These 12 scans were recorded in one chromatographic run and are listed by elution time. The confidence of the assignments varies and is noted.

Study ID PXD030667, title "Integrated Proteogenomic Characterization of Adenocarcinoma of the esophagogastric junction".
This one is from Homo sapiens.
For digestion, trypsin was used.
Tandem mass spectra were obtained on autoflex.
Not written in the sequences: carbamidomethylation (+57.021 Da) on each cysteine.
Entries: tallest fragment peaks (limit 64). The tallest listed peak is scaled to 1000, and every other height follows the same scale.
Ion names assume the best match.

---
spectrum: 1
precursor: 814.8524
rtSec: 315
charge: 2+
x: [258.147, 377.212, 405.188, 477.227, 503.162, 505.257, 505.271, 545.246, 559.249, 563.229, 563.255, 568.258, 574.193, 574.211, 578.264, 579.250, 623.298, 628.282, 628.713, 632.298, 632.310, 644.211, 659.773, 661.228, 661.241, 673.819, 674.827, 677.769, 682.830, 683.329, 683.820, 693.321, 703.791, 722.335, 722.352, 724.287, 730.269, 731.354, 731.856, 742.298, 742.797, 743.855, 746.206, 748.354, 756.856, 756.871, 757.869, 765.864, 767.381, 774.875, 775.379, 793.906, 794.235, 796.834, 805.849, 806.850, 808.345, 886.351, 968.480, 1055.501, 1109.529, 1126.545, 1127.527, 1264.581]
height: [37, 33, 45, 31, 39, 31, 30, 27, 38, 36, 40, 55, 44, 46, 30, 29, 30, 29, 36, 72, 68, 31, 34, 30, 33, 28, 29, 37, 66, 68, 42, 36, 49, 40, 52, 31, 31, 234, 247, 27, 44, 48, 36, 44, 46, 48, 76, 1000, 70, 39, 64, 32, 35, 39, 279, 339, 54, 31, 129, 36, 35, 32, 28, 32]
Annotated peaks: y2-H2O (258.147) | b4-H3PO4 (405.188) | b4 (503.162) | y4 (505.257) | b6-H3PO4 (563.255) | b5 (574.211) | y11-H2O^2 (623.298) | b12-H3PO4^2 (628.282) | y11^2 (632.310) | b6 (661.228) | y12-H2O^2 (673.819) | y12^2 (682.830) | y12^2 13C (683.329) | y13-H2O^2 (722.352) | y13^2 (731.354) | y13^2 13C (731.856) | precursor-H3PO4^2 (765.864) | precursor-H2O^2 (805.849) | b8 (886.351) | y8 (968.480) | y9 (1055.501) | y10-NH3 (1109.529) | y10 (1126.545)
First choice: S(+79.97)PTHASPQHTQTEK
Assignment confidence: very high, 98%
Competing matches: none
Mods: phosphorylation on S1; Protein's organism: Homo sapiens

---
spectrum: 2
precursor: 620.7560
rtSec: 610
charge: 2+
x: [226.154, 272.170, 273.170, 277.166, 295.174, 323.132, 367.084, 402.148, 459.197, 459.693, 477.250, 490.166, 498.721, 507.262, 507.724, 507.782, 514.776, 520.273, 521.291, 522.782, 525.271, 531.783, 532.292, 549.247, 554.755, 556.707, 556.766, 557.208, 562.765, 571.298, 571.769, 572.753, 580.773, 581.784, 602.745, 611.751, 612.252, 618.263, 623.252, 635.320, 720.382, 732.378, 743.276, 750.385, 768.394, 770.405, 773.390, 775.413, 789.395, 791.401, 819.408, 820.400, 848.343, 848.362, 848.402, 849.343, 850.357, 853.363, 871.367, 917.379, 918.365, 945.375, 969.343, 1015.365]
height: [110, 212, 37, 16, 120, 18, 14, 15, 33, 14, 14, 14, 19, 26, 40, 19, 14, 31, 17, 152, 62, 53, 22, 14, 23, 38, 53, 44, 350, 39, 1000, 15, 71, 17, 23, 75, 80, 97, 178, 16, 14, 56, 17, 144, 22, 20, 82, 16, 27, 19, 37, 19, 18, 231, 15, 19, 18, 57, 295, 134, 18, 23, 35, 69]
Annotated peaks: b2 (226.154) | y2 (272.170) | b3-H3PO4 (295.174) | y8-H3PO4^2 (459.197) | int PS(+79.97)PQ (490.166) | y9-H3PO4^2 (507.724) | y5-H3PO4 (525.271) | y9^2 (556.707) | y9^2 13C (557.208) | precursor-H3PO4^2 (571.769) | precursor-H2O^2 (611.751) | precursor-H2O^2 13C (612.252) | b5 (618.263) | y5 (623.252) | y7-H3PO4 (750.385) | y7 (848.362) | b8-H3PO4 (871.367) | y8-H3PO4 (917.379) | b8 (969.343) | y8 (1015.365)
First choice: KPS(+79.97)PQPSS(+79.97)PR
Assignment confidence: high, 95%
Competing matches: none
Mods: phosphorylation on S3 and phosphorylation on S8; Protein's organism: Homo sapiens

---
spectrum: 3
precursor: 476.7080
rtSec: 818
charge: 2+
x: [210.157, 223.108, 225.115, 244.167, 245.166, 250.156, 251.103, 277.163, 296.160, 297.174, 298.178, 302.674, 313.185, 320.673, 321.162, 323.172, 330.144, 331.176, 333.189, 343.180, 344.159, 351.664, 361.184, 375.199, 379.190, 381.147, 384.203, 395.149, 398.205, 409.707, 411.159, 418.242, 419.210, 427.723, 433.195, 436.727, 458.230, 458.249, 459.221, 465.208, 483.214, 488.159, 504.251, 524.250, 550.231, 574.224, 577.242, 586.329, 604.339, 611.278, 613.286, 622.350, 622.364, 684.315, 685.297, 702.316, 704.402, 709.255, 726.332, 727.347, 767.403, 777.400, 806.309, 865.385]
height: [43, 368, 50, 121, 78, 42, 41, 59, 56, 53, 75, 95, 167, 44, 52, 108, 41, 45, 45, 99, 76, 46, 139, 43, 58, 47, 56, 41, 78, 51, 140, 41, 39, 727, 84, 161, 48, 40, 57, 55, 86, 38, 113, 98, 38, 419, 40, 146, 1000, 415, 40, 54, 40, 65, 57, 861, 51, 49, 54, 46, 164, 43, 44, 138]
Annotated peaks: a2 (223.108) | y2 (244.167) | b2 (251.103) | y5-H3PO4^2 (302.674) | y3-H3PO4 (313.185) | y5^2 (351.664) | b3-H2O (361.184) | y6-H3PO4^2 (384.203) | b6-NH3^2 (395.149) | y3 (411.159) | precursor-H3PO4^2 (427.723) | y6^2 (433.195) | b4-H2O (524.250) | y4 (574.224) | y5-H3PO4 (604.339) | b5-H3PO4 (611.278) | y5-H2O (684.315) | y5-NH3 (685.297) | y5 (702.316) | b5 (709.255) | y6-H3PO4 (767.403) | b6 (806.309) | y6 (865.385)
First choice: SYKYS(+79.97)PK
Assignment confidence: very high, 99%
Competing matches: none
Mods: phosphorylation on S5

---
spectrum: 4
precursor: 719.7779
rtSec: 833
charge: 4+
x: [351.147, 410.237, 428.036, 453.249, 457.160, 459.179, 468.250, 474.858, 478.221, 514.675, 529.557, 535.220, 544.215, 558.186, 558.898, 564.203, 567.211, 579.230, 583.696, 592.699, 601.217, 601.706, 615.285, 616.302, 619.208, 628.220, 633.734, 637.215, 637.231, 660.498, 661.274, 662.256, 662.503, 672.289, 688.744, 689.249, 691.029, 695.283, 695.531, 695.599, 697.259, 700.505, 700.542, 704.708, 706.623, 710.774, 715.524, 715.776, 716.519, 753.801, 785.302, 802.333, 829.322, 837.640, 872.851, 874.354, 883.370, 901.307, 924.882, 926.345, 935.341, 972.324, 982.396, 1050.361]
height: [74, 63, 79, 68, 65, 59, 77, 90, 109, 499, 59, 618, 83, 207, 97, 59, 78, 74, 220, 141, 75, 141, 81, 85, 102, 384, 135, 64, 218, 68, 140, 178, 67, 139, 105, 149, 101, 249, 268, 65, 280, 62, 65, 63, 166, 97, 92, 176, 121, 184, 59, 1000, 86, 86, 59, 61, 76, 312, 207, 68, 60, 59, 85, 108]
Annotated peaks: int APIQ (410.237) | b8^2 (457.160) | y7-H2O^2 (459.179) | y4 (478.221) | b9^2 (514.675) | y13^3 (535.220) | b10^2 (558.186) | y14^3 (558.898) | y9-H2O^2 (567.211) | b11-H2O^2 (592.699) | b11^2 (601.706) | y5 (615.285) | b12-H2O^2 (628.220) | b12^2 (637.231) | b6-H3PO4 (661.274) | y23^4 (662.256) | y23^4 13C (662.503) | y11-NH3^2 (688.744) | y11-NH3^2 13C (689.249) | precursor-H3PO4^4 (695.283) | precursor-H3PO4^4 13C (695.531) | y11^2 (697.259) | y19^3 (706.623) | precursor-NH3^4 (715.524) | precursor-NH3^4 13C (715.776) | y12^2 (753.801) | y13^2 (802.333) | b22^3 (829.322) | y15-NH3^2 (872.851) | y16^2 (924.882) | y7 (935.341) | y17^2 (982.396) | y8 (1050.361)
First choice: TEHSHS(+79.97)PGDSSAPIQNTDCCHSSER
Assignment confidence: moderate, 65%
Competing matches: TEHS(+79.97)HSPGDSSAPIQNTDCCHSSER [very low, 25%]; T(+79.97)EHSHSPGDSSAPIQNTDCCHSSER [very low, 10%]
Protein's organism: Homo sapiens

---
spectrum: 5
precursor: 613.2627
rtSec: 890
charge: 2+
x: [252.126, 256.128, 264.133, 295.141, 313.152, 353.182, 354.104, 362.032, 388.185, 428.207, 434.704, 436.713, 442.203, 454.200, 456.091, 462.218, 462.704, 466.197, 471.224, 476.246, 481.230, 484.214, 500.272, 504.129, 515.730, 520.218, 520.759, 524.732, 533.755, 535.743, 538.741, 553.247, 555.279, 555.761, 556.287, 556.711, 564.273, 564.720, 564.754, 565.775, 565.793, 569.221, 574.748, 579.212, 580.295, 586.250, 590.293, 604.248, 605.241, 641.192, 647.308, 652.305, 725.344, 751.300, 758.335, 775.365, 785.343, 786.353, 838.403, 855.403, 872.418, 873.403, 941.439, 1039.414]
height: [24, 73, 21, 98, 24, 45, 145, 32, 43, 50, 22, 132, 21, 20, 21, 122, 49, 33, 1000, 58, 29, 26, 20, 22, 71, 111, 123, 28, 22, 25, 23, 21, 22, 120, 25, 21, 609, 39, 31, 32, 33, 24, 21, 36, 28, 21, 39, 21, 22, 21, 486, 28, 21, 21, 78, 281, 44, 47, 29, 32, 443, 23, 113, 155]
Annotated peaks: b3-H3PO4 (256.128) | b4-H3PO4 (353.182) | b3 (354.104) | y7^2 (388.185) | y8^2 (436.713) | y9-H3PO4^2 (471.224) | y4 (476.246) | int PQGNS (484.214) | y9^2 (520.218) | y10-H3PO4^2 (520.759) | precursor-H3PO4^2 (564.273) | b5 (579.212) | y5 (590.293) | precursor-H2O^2 (604.248) | y6 (647.308) | b7-H3PO4 (652.305) | y7-NH3 (758.335) | y7 (775.365) | b9-H3PO4 (838.403) | y8-NH3 (855.403) | y8 (872.418) | y9-H3PO4 (941.439) | y9 (1039.414)
First choice: SVS(+79.97)PQGNSVDR
Assignment confidence: very high, 99%
Competing matches: none
Mods: phosphorylation on S3; Protein's organism: Homo sapiens

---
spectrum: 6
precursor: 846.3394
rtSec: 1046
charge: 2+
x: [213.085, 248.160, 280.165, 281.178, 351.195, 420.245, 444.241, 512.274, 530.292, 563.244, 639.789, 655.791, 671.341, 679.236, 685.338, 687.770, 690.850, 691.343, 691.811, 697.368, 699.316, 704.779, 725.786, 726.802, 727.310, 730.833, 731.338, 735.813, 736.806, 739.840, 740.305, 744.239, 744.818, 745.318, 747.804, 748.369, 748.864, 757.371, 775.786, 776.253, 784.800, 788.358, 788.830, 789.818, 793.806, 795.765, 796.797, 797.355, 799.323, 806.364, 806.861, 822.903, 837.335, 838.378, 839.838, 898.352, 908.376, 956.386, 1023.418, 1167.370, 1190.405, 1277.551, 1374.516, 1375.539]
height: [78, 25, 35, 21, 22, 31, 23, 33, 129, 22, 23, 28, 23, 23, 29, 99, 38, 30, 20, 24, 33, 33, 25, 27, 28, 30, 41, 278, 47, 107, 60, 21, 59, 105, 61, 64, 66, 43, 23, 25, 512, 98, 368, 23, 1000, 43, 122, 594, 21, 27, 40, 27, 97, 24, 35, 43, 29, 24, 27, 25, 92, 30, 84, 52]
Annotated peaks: b2 (213.085) | y2 (248.160) | y5-H2O (512.274) | y5 (530.292) | y12-H3PO4^2 (655.791) | y12^2 (704.779) | b7 (731.338) | y14-H3PO4^2 (739.840) | y13^2 (740.305) | y14^2 (788.830) | precursor-H3PO4^2 (797.355) | precursor-H2O^2 (837.335) | b8 (898.352)
First choice: DPAGAYRS(+79.97)PS(+79.97)PQGTK
Assignment confidence: high, 90%
Competing matches: DPAGAY(+79.97)RSPS(+79.97)PQGTK [very low, 10%]
Mods: phosphorylation on S8 and phosphorylation on S10; Protein's organism: Homo sapiens

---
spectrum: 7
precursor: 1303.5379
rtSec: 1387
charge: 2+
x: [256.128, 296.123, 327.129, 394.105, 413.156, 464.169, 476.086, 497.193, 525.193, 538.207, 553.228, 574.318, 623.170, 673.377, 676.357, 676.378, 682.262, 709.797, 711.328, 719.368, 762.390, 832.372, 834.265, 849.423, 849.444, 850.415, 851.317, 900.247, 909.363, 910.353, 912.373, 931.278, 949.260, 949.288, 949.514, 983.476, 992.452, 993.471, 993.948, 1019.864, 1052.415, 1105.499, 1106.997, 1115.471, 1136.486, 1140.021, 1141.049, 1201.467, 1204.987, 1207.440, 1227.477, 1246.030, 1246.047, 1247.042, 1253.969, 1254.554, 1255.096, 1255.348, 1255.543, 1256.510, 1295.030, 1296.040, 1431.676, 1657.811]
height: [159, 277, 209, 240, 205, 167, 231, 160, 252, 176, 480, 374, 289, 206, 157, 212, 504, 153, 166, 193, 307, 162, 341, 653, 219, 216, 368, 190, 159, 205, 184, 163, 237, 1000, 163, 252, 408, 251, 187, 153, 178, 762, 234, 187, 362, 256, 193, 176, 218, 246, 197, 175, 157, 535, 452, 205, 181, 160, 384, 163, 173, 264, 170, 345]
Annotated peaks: int PND (327.129) | b5-H3PO4 (525.193) | y5 (574.318) | b5 (623.170) | int PNDPEE (682.262) | y7 (762.390) | b7 (834.265) | y8 (849.423) | b8-H3PO4 (851.317) | b8-H2O (931.278) | b8 (949.288) | y18^2 (992.452) | y20^2 (1105.499) | y21-H3PO4^2 (1140.021) | y22^2 (1246.030) | precursor-H3PO4^2 (1254.554) | precursor-NH3^2 (1295.030) | y13 (1431.676) | y15 (1657.811)
First choice: DNS(+79.97)PEPNDPEEPQEVSSTPSDKK
Assignment confidence: high, 90%
Competing matches: none
Mods: phosphorylation on S3; Protein's organism: Homo sapiens

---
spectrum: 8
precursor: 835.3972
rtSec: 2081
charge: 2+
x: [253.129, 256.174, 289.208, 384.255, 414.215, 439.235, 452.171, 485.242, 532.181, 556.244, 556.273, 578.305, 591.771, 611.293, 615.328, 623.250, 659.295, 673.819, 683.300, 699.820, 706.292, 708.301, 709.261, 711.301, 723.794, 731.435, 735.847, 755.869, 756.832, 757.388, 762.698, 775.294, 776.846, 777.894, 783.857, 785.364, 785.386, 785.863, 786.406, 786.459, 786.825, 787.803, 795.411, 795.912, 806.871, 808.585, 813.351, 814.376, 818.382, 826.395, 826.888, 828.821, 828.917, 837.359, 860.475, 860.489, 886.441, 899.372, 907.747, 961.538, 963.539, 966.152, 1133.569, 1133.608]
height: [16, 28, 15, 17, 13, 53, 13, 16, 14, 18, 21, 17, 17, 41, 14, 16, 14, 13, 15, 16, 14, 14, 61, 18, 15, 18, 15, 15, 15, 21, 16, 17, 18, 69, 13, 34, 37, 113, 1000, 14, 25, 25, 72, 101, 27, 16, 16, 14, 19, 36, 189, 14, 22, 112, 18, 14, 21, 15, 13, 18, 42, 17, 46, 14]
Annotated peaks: b2 (256.174) | y3-NH3 (384.255) | b4-H3PO4 (439.235) | b6-H3PO4 (611.293) | b6 (709.261) | y7 (731.435) | precursor-H3PO4^2 (786.406) | precursor-H2O^2 (826.395) | precursor-NH3^2 (826.888) | y8 (860.489) | y9 (961.538) | y11 (1133.569)
First choice: RVNS(+79.97)GDTEVGSSLLR
Assignment confidence: high, 90%
Competing matches: none
Mods: phosphorylation on S4; Protein's organism: Homo sapiens

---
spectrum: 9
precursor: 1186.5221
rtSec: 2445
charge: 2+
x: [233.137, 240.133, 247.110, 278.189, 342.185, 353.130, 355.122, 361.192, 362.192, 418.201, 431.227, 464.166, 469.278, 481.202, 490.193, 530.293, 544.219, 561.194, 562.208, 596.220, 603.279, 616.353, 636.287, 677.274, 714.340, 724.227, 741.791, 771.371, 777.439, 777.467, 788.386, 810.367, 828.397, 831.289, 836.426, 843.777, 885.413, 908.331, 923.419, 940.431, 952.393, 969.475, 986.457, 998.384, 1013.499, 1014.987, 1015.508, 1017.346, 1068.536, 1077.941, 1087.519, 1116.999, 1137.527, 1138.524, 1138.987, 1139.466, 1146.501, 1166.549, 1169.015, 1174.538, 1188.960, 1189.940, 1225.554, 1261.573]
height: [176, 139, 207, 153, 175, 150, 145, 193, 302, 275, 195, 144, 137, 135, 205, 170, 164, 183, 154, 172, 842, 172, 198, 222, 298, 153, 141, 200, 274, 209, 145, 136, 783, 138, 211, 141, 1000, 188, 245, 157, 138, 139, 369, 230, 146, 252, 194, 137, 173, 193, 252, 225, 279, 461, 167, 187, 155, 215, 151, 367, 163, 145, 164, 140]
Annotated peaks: b2 (247.110) | b3-H2O (342.185) | y4 (418.201) | b4 (431.227) | b5 (530.293) | y6 (603.279) | b7-H3PO4 (714.340) | b8-H3PO4 (771.371) | y8 (828.397) | y9 (885.413) | y10 (986.457) | b9 (998.384) | b10-H3PO4 (1013.499) | y11 (1087.519) | precursor-H3PO4^2 (1137.527) | y12 (1174.538) | y13 (1261.573)
First choice: M(+15.99)VLAVS(+79.97)DGELSSTTGPQGQGEGR
Assignment confidence: very high, 99%
Competing matches: none
Mods: oxidation on M1 and phosphorylation on S6; Protein's organism: Homo sapiens

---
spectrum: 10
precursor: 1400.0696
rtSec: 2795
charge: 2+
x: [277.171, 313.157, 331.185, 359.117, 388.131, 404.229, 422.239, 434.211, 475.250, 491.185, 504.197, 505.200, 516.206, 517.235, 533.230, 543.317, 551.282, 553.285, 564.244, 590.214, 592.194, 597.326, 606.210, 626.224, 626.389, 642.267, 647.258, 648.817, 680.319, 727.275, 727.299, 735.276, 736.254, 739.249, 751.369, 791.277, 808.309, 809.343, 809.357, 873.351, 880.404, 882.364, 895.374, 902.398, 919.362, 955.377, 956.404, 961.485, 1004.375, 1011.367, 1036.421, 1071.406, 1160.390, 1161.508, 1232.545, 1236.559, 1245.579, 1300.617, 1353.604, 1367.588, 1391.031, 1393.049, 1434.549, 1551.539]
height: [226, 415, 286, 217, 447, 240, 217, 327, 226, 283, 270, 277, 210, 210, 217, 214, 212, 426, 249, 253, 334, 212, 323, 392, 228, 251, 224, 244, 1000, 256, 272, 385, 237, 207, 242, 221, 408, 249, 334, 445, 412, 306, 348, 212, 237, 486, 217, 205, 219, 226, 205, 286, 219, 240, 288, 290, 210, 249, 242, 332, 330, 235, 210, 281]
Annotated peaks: int EEE (388.131) | y3-H2O (404.229) | y3 (422.239) | y4 (551.282) | y5 (680.319) | b7-NH3 (791.277) | b7 (808.309) | y6 (809.357) | y7 (880.404) | b8 (955.377) | b11-H2O (1232.545) | y11 (1434.549)
First choice: TTQSM(+15.99)QDFPVVDS(+79.97)EEEAEEEFQK
Assignment confidence: high, 90%
Competing matches: none
Mods: oxidation on M5 and phosphorylation on S13; Protein's organism: Homo sapiens

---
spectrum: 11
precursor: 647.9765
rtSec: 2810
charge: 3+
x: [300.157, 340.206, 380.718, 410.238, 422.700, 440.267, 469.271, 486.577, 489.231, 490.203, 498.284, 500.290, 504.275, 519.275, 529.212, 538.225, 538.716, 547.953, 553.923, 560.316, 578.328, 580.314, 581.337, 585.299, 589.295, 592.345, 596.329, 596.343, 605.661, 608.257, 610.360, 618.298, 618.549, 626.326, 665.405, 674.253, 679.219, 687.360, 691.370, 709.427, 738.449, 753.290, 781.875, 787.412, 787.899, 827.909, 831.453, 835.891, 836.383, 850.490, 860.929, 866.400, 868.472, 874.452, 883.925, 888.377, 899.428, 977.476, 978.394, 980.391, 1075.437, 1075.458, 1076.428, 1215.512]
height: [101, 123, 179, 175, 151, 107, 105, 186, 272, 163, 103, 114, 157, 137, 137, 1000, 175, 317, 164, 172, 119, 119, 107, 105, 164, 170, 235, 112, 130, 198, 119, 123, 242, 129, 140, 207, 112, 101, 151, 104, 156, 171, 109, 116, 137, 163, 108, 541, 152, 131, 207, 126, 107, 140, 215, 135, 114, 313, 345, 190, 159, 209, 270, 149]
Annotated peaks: y9-H3PO4^2 (489.231) | y9-H2O^2 (529.212) | y9^2 (538.225) | y5 (585.299) | b7-H2O (592.345) | y11-H2O^2 (608.257) | b7 (610.360) | b8 (709.427) | y16^2 (835.891) | y17-NH3^2 (883.925) | y9-H3PO4 (977.476) | y8 (978.394) | y9 (1075.437) | y11-H2O (1215.512)
First choice: ASLPAGLVGTPPES(+79.97)PSEPR
Assignment confidence: high, 90%
Competing matches: none
Mods: phosphorylation on S14; Protein's organism: Homo sapiens

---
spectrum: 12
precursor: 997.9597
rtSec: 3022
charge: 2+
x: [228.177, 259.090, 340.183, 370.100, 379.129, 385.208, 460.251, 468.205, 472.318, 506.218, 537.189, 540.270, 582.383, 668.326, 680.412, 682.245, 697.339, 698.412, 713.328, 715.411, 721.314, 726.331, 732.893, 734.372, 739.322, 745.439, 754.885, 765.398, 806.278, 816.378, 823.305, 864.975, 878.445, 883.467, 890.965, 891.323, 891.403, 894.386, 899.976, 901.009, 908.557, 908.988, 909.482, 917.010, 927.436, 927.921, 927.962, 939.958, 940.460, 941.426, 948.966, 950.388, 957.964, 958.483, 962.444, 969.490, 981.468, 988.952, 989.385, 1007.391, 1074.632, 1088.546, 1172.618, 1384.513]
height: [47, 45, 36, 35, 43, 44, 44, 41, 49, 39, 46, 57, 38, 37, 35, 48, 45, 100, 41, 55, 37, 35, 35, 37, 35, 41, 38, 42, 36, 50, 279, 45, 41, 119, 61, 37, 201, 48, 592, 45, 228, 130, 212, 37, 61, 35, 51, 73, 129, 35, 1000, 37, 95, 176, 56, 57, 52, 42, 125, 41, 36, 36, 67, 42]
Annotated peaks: int LPE (340.183) | y4 (472.318) | y6-H2O (680.412) | y6 (698.412) | b8-NH3 (806.278) | b8 (823.305) | y8 (908.557) | precursor-H3PO4^2 (948.966) | y17^2 (962.444) | precursor-H2O^2 (988.952) | b10-H3PO4 (989.385) | y10-H3PO4 (1074.632) | y10 (1172.618)
First choice: AAGGNS(+79.97)REPS(+79.97)PLPELALR
Assignment confidence: high, 90%
Competing matches: none
Mods: phosphorylation on S6 and phosphorylation on S10; Protein's organism: Homo sapiens